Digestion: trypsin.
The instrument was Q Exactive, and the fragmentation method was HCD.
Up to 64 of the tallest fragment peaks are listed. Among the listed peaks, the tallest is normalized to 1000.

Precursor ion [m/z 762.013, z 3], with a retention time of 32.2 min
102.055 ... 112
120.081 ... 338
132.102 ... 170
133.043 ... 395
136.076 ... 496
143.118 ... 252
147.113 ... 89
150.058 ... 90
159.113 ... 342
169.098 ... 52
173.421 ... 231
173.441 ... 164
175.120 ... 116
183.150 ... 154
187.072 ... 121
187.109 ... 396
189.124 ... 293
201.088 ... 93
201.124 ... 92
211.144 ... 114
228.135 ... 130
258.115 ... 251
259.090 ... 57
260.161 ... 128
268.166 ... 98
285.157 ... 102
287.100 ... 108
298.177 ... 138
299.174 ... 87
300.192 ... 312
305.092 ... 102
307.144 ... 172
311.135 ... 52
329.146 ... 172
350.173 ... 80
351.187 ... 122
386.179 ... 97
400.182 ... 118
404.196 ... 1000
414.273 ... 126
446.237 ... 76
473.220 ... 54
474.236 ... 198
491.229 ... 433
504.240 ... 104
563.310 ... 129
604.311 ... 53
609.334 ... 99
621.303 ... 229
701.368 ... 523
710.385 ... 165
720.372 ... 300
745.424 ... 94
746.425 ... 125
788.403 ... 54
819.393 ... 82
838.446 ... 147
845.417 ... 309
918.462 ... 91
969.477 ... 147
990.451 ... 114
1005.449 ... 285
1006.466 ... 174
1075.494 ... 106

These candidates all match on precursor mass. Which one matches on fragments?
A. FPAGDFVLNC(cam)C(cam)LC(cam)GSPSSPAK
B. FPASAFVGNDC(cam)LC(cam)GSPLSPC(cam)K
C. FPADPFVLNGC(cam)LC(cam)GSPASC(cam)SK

B, which is FPASAFVGNDC(cam)LC(cam)GSPLSPC(cam)K. Looking at matched b and y ions, we get 1 for A, 14 for B and 1 for C.

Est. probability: 0.99
Annotated peaks:
404.196,y3
701.368,y6
491.229,y4
133.043,C(cam) immonium
120.081,F immonium
845.417,y8
720.372,b7
1005.449,y9
621.303,b6
474.236,b5
1006.466,b10
307.144,y2
298.177,int SPL
351.187,y6²⁺
287.100,int GND
305.092,int C(cam)GS
147.113,y1
446.237,a5
788.403,y7
473.220,y4-H2O
604.311,y5